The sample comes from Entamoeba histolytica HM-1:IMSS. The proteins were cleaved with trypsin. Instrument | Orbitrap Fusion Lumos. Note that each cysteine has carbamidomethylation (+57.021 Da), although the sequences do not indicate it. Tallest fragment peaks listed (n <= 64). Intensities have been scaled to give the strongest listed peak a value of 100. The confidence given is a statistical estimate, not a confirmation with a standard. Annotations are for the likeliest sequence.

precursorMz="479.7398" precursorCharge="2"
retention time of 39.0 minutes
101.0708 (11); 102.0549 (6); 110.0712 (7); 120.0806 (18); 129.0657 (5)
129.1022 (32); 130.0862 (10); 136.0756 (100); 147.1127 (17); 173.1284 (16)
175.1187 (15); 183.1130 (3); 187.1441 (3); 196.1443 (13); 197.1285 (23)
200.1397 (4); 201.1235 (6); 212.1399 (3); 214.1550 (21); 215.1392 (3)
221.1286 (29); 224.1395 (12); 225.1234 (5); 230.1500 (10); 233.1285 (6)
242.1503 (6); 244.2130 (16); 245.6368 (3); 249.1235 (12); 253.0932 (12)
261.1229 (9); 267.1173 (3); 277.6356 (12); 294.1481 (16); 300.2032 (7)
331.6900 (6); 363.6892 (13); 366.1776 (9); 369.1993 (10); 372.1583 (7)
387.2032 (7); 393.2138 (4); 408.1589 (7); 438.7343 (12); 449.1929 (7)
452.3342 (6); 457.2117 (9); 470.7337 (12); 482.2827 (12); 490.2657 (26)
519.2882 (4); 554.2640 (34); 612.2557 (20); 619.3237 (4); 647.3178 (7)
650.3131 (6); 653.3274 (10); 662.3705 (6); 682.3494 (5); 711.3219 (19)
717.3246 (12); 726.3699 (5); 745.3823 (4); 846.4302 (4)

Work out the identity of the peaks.
147.11	y1 +K
294.15	y2 +M[Oxidation]
457.21	y3 +Y
554.26	y4 +P
277.64	y4(2+)
717.32	y5 +Y
242.15	b2 +QL
129.10	y1-18
130.09	y1-17
230.15	y2-64
393.21	y3-64
490.27	y4-64
245.64	y4-64(2+)
653.33	y5-64
224.14	b2-18
225.12	b2-17
387.20	b3-18
647.32	b5-18
101.07	a1
214.16	a2
470.73	prec-18(2+)
408.16	int. PYM[Oxidation]
136.08	imm. Y

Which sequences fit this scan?
QLYPYM[Oxidation]K
Conf.: 99%

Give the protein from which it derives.
Inositol-3-phosphate synthase (EHI_070720, C4M5S9), residues 160 to 166 (not unique: other genes encoding it, 1).

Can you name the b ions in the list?
b2.

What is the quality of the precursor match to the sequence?
The calculated value is m/z 479.7388, and the resulting error is +2.1 ppm.